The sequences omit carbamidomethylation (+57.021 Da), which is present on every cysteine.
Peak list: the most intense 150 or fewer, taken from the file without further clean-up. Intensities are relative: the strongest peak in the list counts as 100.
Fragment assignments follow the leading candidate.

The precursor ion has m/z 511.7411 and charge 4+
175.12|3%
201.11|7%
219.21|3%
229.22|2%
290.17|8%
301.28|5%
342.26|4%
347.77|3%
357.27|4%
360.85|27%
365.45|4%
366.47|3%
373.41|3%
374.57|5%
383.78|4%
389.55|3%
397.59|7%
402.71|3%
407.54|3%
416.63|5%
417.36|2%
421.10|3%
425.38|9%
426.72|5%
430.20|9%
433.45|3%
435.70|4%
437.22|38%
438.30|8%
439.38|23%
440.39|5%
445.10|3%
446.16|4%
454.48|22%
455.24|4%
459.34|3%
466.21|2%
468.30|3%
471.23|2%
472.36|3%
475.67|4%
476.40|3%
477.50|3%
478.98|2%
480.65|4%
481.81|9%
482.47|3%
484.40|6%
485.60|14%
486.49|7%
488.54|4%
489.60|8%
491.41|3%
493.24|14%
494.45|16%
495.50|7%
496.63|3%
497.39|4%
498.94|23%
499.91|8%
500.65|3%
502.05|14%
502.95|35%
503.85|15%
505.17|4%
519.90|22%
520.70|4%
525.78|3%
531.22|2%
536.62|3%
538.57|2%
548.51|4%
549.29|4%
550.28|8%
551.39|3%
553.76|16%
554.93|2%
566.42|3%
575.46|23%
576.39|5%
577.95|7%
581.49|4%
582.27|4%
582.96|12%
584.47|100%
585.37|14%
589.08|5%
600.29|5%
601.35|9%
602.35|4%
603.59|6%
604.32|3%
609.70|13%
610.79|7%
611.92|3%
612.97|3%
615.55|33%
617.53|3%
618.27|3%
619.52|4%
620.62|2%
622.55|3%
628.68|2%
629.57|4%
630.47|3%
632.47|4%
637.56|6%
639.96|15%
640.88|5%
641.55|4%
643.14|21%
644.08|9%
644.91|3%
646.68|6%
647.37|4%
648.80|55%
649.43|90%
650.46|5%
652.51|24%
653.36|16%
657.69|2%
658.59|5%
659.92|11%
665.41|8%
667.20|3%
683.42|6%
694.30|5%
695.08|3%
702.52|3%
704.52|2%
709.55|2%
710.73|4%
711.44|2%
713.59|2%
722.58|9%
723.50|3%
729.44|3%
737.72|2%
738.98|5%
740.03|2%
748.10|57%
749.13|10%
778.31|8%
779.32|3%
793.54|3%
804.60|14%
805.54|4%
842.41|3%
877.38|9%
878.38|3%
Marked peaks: 175.12 is y(1) +R | 290.17 is y(2) +D | 437.22 is y(3) +F | 550.28 is y(4) +L | 665.41 is y(5) +D | 454.48 is y(7)²⁺ +NK | 519.90 is y(8)²⁺ +M | 584.47 is y(9)²⁺ +E | 648.80 is y(10)²⁺ +E | 722.58 is y(11)²⁺ +F | 615.55 is y(14)³⁺ +RED | 201.11 is b(2) +VT | 357.27 is b(3) +R | 601.35 is b(5) +ED | 877.38 is b(7) +FE | 439.38 is b(7)²⁺ | 748.10 is b(12)²⁺ | 804.60 is b(13)²⁺ +L | 438.30 is y(3) M+1 | 551.39 is y(4) M+1 | 602.35 is b(5) M+1 | 878.38 is b(7) M+1
Peptide call: VTREDFEEMNKDLFDR
How sure: firm
Modifications: none; Elemental formula: C87H134N24O31S; Calculated monoisotopic mass: 2042.9368 Da; Share of listed intensity explained: 35%; Bonds covered: 12 of 15; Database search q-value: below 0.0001; Residues the ladder does not order: V1-T2, E4-D5, N10-K11

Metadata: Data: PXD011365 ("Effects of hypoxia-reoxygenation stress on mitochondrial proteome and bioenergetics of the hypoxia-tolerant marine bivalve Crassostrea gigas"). The biological material was derived from Magallana gigas. Sample conditions: material: gill mitochondria; extract: phosphoprotein-enriched mitochondrial proteins. Proteins were digested with trypsin. MS2 resolution: low (0.5 m/z tolerance).